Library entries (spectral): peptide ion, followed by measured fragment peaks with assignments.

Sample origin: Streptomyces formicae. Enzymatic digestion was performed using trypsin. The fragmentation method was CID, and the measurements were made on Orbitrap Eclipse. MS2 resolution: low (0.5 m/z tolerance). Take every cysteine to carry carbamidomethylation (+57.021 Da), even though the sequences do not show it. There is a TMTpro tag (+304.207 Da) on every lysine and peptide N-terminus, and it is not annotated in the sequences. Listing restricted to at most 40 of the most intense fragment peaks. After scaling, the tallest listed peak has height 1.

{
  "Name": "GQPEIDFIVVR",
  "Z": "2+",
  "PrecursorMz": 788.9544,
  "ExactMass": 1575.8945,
  "mass_to_charge": [358.8,362.2,415.2,462.2,472.6,490.3,546.2,633.4,634.0,634.4,716.4,748.4,762.7,768.0,779.9,780.4,829.4,861.5,944.5,945.4,990.5,1087.6,1088.6,1091.5,1204.6,1215.7,1272.6,1303.6,1344.7,1347.7,1402.7,1403.6,1415.8,1416.7,1417.7,1418.7,1419.7,1420.7,1421.7,1422.7],
  "int": [0.03,0.10,0.05,0.08,0.05,0.45,0.05,0.91,0.04,0.07,0.11,0.05,0.06,0.05,0.05,0.11,0.08,0.11,1.00,0.09,0.03,0.67,0.11,0.12,0.11,0.07,0.06,0.12,0.04,0.10,0.12,0.03,0.21,0.49,0.24,0.23,0.42,0.23,0.29,0.22],
  "ion": ["","b1+","","a2+","","b2+","","y5+","","","b4+","y6+","","","prec-H2O++","","b5+","y7+","b6+","b6+ isotope","y8+","y9+","y9+ isotope","b7+","b8+","y10+","","b9+","","","b10+","b10+ isotope","","","","","","","",""]
}
Probability: 0.99

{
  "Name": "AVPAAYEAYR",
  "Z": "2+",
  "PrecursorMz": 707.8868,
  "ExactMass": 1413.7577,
  "mass_to_charge": [348.2,376.2,409.2,447.3,451.3,475.3,582.1,587.4,643.4,672.6,675.8,681.3,681.8,686.4,687.3,689.8,690.3,695.6,696.2,699.0,714.5,877.5,940.4,941.4,1006.5,1039.5,1040.6,1077.5,1185.6,1228.6,1240.7,1253.6,1254.6,1255.6,1256.6,1257.6,1258.6,1259.6,1260.6,1261.6],
  "int": [0.05,0.41,0.14,0.05,0.07,0.62,0.08,0.06,0.06,0.25,0.07,0.07,0.08,0.12,0.07,0.06,0.11,0.07,0.05,0.31,0.13,0.06,1.00,0.18,0.27,0.30,0.09,0.11,0.13,0.05,0.11,0.14,0.50,0.30,0.24,0.41,0.33,0.50,0.45,0.06],
  "ion": ["a1+","b1+","y3+","a2+","","b2+","","","b4+","","","","","a5+","","","","","","prec-H2O++","b5+","b6+","y8+","y8+ isotope","b7+","y9+","y9+ isotope","b8+","","","b9+","","","","","","","","",""]
}
Probability: 0.99

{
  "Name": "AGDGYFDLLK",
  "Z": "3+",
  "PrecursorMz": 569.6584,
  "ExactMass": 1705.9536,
  "mass_to_charge": [263.1,282.2,339.2,360.1,368.2,385.2,396.2,397.2,413.2,414.2,423.2,440.2,450.3,451.3,452.3,457.2,458.2,458.7,496.2,496.7,510.3,515.7,516.2,534.3,535.2,536.3,552.3,553.3,560.8,561.2,564.3,565.3,628.8,629.3,629.9,768.4,769.3,1030.4,1031.4,1143.5],
  "int": [0.07,0.05,0.04,0.14,0.04,0.05,0.04,0.14,0.09,0.12,0.08,0.09,0.04,0.83,0.21,0.07,0.04,0.04,0.06,0.05,0.36,0.09,0.11,0.06,0.06,0.09,1.00,0.51,0.08,0.06,0.32,0.08,0.43,0.83,0.12,0.15,0.07,0.16,0.15,0.04],
  "ion": ["","","y3++","","","","","y4++","","","","","","y1+","y1+ isotope","","","","","","","","b7++","","","","","","","","y2+","y2+ isotope","b9++","","","b5+","b5+ isotope","b7+","","b8+"]
}
Probability: 0.99